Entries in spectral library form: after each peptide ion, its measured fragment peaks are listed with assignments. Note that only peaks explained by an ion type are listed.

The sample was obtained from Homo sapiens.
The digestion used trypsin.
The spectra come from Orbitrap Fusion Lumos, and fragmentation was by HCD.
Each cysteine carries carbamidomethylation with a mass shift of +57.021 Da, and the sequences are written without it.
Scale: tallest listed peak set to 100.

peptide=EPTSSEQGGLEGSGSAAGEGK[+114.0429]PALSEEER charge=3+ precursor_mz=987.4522
175.117|4% = y1;304.161|5% = y2;310.139|8% = b3-H2O;397.171|11% = b4-H2O;465.727|6% = y8++
484.206|4% = b5-H2O;486.229|7% = internal-GEGK[+114.0429];630.274|4% = internal-PTSSEQ;649.276|14% = y5;708.341|5% = y12++
708.846|7% = y12++ isotope;741.309|4% = b7-H2O;743.863|3% = y13++;744.362|4% = y13++ isotope;762.360|4% = y6
798.321|9% = b8-H2O;851.408|6% = y16++;855.346|5% = b9-H2O;912.442|4% = y8-H2O;914.430|4% = y18-H2O++
923.430|13% = y18++;923.933|20% = y18++ isotope;930.451|100% = y8;1006.948|3% = b21-H2O++;1073.004|5% = y21++
1073.503|11% = y21++ isotope;1093.011|6% = y22-NH3++;1101.515|19% = y22++;1102.015|28% = y22++ isotope;1157.032|11% = y23-NH3++
1165.551|6% = y23++;1229.608|15% = y10;1230.071|8% = y24++;1273.581|10% = y25++;1415.670|17% = y12
1486.710|7% = y13;1487.713|7% = y13 isotope
Conf.: 99%